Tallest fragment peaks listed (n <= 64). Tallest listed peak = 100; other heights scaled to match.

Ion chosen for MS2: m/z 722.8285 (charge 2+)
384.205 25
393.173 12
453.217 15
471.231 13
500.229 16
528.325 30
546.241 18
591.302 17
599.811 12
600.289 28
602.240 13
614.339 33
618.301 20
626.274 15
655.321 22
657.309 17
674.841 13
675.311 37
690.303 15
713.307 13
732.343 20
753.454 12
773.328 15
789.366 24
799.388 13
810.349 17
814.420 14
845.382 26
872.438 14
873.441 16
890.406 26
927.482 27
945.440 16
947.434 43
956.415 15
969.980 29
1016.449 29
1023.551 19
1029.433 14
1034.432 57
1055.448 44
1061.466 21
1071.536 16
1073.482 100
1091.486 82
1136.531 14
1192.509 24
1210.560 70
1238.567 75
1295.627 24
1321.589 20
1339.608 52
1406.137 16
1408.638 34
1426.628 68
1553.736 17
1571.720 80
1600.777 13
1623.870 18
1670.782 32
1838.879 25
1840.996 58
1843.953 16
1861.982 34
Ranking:
#1 VFHSFGGGTGSGFTS 0.99
Matched intensity: 41%
Bonds covered: 10 of 14
Precursor neutral mass: 1443.642 Da
Order not shown by the fragments: V1-H3, S11-G12
Explained peaks: 384.205: b3+ | 393.173: y4-H2O+ | 453.217: b4-H2O+ | 471.231: b4+ | 546.241: b12++ | 600.289: b5-H2O+ | 618.301: b5+ | 657.309: b6-H2O+ | 713.307: y8+ | 732.343: b7+ | 789.366: b8+ | 890.406: b9+ | 947.434: b10+ | 956.415: y11-H2O+ | 1016.449: b11-H2O+ | 1061.466: y12+ | 1073.482: b12-H2O+ | 1091.486: b12+ | 1210.560: a13+ | 1238.567: b13+ | 1321.589: b14-H2O+ | 1339.608: b14+

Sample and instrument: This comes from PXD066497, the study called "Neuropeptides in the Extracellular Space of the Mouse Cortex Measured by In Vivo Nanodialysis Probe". The analysed material came from Mus musculus. Neuropeptides in the extracellular space of mouse primary somatosensory cortex were sampled in vivo with a membrane-free silicon nanodialysis probe and analysed by LC-MS (DDA-PASEF discovery, PRM-PASEF targeted). Somatosensory cortex tissue extracts were analysed by DDA to build a spectral library and to compare peptides with local mRNA expression. Note that the peptides were measured with no protease digestion. Tandem mass spectra were obtained on timsTOF Pro.